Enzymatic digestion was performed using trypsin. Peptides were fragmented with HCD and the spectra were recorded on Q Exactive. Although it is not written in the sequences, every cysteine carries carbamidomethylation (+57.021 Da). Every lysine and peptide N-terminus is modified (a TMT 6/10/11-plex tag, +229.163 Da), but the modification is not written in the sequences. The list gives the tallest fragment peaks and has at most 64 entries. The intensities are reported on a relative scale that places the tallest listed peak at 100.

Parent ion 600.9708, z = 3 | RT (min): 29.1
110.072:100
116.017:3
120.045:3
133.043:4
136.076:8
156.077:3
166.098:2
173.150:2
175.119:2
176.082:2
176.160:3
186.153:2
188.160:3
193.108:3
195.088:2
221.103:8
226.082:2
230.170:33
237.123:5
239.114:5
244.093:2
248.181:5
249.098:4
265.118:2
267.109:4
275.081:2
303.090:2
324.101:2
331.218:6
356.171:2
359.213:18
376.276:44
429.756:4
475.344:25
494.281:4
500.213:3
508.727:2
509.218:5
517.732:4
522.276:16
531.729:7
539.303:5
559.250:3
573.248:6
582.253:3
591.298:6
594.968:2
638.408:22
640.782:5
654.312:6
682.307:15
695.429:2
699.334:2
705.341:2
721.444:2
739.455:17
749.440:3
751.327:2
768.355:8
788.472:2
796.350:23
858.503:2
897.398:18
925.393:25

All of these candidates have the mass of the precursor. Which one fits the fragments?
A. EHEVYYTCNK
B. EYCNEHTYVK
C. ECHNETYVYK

EYCNEHTYVK, candidate B. The b and y ion matches total 2 for A, 11 for B and 4 for C.

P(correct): 0.99
Fragment assignments: {"110.072": "immonium H", "133.043": "immonium C(cam)", "136.076": "immonium Y", "221.103": "int. HT-H2O", "226.082": "int. NE-H2O", "230.170": "cleaved tag", "237.123": "int. TY-CO", "239.114": "int. HT", "244.093": "int. NE", "249.098": "int. EH-H2O", "265.118": "int. TY", "267.109": "int. EH", "275.081": "int. CN", "324.101": "int. YC", "331.218": "a1", "359.213": "b1", "376.276": "y1", "429.756": "y5-H2O++", "475.344": "y2", "494.281": "a2", "522.276": "b2", "531.729": "b6++", "573.248": "b7-H2O++", "582.253": "b7++", "594.968": "precursor-H2O+++", "638.408": "y3", "654.312": "a3", "682.307": "b3", "721.444": "y4-H2O", "739.455": "y4", "768.355": "a4", "796.350": "b4", "858.503": "y5-H2O", "897.398": "a5", "925.393": "b5"}